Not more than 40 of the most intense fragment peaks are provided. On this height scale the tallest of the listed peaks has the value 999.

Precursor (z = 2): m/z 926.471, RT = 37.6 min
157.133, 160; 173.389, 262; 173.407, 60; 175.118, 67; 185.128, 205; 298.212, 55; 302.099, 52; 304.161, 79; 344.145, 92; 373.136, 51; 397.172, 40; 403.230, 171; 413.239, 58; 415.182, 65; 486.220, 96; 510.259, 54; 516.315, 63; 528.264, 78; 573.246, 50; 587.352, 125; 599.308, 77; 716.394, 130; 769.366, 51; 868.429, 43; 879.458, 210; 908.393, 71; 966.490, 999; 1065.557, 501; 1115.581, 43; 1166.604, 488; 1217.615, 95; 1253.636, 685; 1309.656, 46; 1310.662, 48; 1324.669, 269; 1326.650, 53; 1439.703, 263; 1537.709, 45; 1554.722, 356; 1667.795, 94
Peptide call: ALLDDASTVSYEAIVER
P(correct): 0.99
Chemical formula: C80H130N20O30
Intensity explained: 85%
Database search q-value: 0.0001
Protein: Anthranilate synthase component 1 (trpE, A0A0D8FUL2)
Residues: 217-233
Stretches of unproven order: A1-L2
Fragment matches:
  966.490 y8
  1253.636 y11
  1065.557 y9
  1166.604 y10
  1554.722 y14
  1324.669 y12
  1439.703 y13
  879.458 y7
  185.128 b2
  403.230 y3
  157.133 a2
  716.394 y6
  587.352 y5
  1667.795 y15
  344.145 internal-LDD
  304.161 y2
  528.264 b5
  599.308 b6
  175.118 y1
  415.182 internal-LDDA
  516.315 y4
  413.239 b4
  298.212 b3
  510.259 b5-H2O
  302.099 internal-DDA
  769.366 b8-H2O
  1537.709 y14-NH3

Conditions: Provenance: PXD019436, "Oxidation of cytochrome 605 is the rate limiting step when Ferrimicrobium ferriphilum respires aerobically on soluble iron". Source organism: Ferrimicrobium acidiphilum DSM 19497. Protease for the digest: trypsin. MS2 spectra: HCD, acquired on Orbitrap Fusion.